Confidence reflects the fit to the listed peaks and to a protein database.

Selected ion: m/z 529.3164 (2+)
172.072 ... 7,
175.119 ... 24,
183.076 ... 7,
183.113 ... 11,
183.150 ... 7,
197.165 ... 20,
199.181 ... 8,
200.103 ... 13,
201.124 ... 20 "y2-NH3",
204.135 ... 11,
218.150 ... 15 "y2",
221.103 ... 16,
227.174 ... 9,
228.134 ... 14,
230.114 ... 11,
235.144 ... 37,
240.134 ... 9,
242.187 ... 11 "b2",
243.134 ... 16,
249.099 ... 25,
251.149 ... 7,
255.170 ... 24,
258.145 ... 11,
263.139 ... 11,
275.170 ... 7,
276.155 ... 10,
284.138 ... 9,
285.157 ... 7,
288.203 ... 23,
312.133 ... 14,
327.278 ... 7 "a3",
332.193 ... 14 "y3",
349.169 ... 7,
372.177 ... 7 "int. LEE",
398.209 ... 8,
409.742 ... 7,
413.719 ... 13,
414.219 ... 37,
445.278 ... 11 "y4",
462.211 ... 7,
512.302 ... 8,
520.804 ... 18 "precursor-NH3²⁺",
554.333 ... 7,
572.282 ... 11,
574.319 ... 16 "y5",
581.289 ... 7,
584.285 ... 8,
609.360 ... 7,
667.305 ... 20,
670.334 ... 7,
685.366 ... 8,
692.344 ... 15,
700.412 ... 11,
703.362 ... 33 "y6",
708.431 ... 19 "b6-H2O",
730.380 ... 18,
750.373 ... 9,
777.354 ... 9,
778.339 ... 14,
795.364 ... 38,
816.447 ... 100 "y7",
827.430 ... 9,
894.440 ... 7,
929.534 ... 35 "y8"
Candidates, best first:
1) KILEELNAK (confidence 0.99)
Calculated monoisotopic mass: 1056.6179 Da | Precursor mass error: +0.3 ppm | Bond coverage: 7 of 8 | From protein: Ferredoxin oxidoreductase gamma subunit (forG2, O67231) | Position in protein: 115-123

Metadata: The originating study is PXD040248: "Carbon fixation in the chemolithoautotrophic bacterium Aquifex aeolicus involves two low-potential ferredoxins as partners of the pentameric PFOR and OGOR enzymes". Derived from Aquifex aeolicus. The sample: strain: VF5; material: cells; medium: SME mineral medium with thiosulfate under H2/CO2; time: late exponential phase; extract: total protein extract (5% SDS), S-Trap digestion. Protease used: trypsin. Spectra from Q Exactive, fragmentation method HCD.